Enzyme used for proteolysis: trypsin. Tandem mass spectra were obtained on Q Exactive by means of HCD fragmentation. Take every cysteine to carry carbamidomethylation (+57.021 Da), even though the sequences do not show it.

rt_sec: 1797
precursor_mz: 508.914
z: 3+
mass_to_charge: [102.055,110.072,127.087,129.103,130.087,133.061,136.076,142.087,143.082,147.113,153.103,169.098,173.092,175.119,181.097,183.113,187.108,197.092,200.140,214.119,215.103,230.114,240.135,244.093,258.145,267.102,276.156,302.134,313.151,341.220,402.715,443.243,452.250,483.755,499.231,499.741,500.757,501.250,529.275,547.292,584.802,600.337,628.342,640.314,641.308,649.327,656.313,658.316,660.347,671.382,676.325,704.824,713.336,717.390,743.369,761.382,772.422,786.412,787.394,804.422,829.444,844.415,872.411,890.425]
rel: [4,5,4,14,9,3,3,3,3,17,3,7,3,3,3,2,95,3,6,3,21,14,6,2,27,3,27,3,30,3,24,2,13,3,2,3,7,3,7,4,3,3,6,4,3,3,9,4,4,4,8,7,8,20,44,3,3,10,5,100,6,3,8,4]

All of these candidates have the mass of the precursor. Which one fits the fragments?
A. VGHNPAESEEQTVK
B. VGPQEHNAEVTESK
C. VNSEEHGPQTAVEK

Option C: VNSEEHGPQTAVEK.

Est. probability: 0.99
Identified fragments:
147.113 → y1
276.156 → y2
772.422 → y7
829.444 → y8
483.755 → y9²⁺
656.313 → y12²⁺
713.336 → y13²⁺
214.119 → b2
129.103 → y1-H2O
130.087 → y1-NH3
258.145 → y2-H2O
704.824 → y13-NH3²⁺
197.092 → b2-NH3
102.055 → imm E
110.072 → imm H